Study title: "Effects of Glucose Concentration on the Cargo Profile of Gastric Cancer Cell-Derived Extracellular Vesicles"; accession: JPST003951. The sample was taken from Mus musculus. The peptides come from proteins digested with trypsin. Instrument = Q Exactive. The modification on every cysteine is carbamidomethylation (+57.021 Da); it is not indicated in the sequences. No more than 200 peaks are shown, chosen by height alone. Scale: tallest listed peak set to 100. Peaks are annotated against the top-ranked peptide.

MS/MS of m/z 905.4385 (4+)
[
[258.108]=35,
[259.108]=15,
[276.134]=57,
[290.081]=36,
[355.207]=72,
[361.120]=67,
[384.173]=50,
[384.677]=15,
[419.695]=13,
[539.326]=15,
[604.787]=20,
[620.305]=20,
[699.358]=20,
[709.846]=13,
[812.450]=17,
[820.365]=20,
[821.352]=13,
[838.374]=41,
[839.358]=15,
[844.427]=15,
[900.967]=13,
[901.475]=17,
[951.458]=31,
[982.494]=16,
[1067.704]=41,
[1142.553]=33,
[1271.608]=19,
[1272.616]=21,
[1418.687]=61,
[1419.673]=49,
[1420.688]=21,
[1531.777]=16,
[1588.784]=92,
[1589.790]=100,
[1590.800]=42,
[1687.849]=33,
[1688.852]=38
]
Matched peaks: 258.108 = int. QE | 259.108 = b(2)-17 | 276.134 = b(2) | 290.081 = int. CE | 355.207 = y(3) | 361.120 = int. EAC | 539.326 = y(5) | 620.305 = b(6) | 699.358 = y(6) | 709.846 = y(12)^2 | 812.450 = y(7) | 820.365 = b(8)-18 | 821.352 = b(8)-17 | 838.374 = b(8) | 844.427 = y(15)^2 | 900.967 = y(16)^2 | 901.475 = y(16)^2 M+1 | 951.458 = b(9) | 982.494 = y(17)^2 | 1142.553 = y(10) | 1271.608 = y(11) | 1272.616 = y(11) M+1 | 1418.687 = y(12) | 1531.777 = y(13) | 1588.784 = y(14) | 1589.790 = y(14) M+1 | 1590.800 = y(14) M+2 | 1687.849 = y(15) | 1688.852 = y(15) M+1
First choice: FQSSAVM(+15.99)ALQEACESYLVGLFEDTNLCAIHAK
Conf.: high, 90%
Chemical formula: C157H244N40O52S3
Theoretical neutral mass: 3617.6840 Da
Precursor mass error: +11.3 ppm
From protein: Histone H3 (H3f4, A0A8I4SYN6)
Location: 85-116
Measured neutral mass: 3617.725 Da
Order not shown by the fragments: F1-Q2, S3-V6, M7-A8, Q10-S15, D23-N25, A28-I29, H30-K32